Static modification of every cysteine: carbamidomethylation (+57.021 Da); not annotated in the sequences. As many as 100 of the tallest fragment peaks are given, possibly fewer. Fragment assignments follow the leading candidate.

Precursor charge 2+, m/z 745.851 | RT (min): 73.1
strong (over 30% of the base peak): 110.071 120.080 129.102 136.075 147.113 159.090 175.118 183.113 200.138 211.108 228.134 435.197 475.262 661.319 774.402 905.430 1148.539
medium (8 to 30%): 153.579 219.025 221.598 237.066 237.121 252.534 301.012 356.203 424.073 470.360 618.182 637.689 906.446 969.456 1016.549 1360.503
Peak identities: Imm-W 159.090, y1 175.118, a2 200.138, b2-NH3 211.108, b2 228.134, y4 475.262, y6 661.319, y7 774.402, y8 905.430, y10 1148.539
Call: NLDGWMLGESVNR
Match confidence: very strong, 99%
Mods: none
Elemental formula: C63H99N19O21S
Monoisotopic mass: 1489.6984 Da
Intensity explained: 44%
Cleavages seen: 7 of 12
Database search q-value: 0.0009
Protein match: Cobyrinate a,c-diamide synthase (cbiA, A0A0K2GBA6)
Residues: 60-72
Order taken from the database: N1-L2, G4-W5, G8-E9, S10-N12

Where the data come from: Sample origin: Nitrospira moscoviensis. Experimental condition: run type: fraction series; strain: M-1; genome: NZ_CP011801.1; material: cells; medium: NOB mineral salts medium with nitrite; setting: membrane bioreactor, steady state; extract: soluble protein fraction, high pH reversed-phase fractionated; fraction: high pH fraction 8. The protein sample was treated with trypsin for digestion. Acquisition was done on Q Exactive.